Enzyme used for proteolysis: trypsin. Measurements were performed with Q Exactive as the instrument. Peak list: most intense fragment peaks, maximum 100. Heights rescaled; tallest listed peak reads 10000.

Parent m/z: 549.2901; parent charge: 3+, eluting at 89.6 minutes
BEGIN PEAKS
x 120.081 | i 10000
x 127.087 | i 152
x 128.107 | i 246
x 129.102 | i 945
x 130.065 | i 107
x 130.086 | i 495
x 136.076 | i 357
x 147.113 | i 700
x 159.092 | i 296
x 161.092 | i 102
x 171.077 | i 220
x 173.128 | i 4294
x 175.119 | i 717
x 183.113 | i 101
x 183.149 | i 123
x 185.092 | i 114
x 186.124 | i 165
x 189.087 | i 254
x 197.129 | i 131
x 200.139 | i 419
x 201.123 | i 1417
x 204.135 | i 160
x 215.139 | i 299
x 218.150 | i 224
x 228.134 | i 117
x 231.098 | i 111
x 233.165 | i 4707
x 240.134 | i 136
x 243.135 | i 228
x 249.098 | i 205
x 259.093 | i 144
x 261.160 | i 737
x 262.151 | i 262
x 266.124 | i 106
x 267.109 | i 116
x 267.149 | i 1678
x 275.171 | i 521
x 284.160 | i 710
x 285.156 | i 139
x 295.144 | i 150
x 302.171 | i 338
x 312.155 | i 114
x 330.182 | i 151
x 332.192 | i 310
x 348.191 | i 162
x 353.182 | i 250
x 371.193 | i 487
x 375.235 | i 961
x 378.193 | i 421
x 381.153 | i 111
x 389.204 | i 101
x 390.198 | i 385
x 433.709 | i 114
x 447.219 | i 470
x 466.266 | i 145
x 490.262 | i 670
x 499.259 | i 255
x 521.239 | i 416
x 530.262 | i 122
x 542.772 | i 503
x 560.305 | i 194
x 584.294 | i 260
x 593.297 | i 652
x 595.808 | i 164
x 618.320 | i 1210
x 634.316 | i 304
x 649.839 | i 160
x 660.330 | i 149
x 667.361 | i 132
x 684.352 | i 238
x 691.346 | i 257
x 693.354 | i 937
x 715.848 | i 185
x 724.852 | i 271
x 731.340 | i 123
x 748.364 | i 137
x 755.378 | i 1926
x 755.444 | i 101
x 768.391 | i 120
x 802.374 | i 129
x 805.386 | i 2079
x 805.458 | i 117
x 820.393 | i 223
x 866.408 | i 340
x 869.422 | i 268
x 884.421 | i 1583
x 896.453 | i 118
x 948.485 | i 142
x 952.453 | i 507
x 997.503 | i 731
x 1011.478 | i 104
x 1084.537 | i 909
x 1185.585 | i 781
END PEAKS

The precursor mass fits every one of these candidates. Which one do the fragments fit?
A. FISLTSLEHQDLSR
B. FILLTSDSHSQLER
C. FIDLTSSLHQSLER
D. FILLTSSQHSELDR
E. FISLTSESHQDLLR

Select A (FISLTSLEHQDLSR). Matched ions (b and y): 18 for A, 3 for B, 3 for C, 4 for D and 11 for E.

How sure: near certain, 99%
Labelled peaks: 120.08 [F immonium] | 161.09 [internal-TS-28] | 171.08 [internal-TS-18] | 173.13 [internal-IS-28] | 175.12 [y1] | 183.11 [internal-IS-18] | 189.09 [internal-TS] | 197.13 [internal-LT-18] | 201.12 [internal-IS] | 215.14 [internal-LT] | 233.17 [a2] | 243.14 [internal-LE] | 249.10 [internal-EH-18] | 261.16 [b2] | 262.15 [y2] | 266.12 [internal-HQ] | 267.11 [internal-EH] | 284.16 [internal-SLT-18] | 302.17 [internal-SLT] | 330.18 [b3-18] | 348.19 [b3] | 375.24 [y3] | 378.19 [y6(2+)] | 381.15 [internal-HQD] | 389.20 [internal-SLTS] | 433.71 [y7-18(2+)] | 490.26 [y4] | 499.26 [y8(2+)] | 542.77 [y9(2+)] | 584.29 [y10-18(2+)] | 593.30 [y10(2+)] | 618.32 [y5] | 649.84 [y11(2+)] | 684.35 [b12-17(2+)] | 693.35 [y12(2+)] | 755.38 [y6] | 866.41 [y7-18] | 884.42 [y7] | 997.50 [y8] | 1084.54 [y9] | 1185.59 [y10]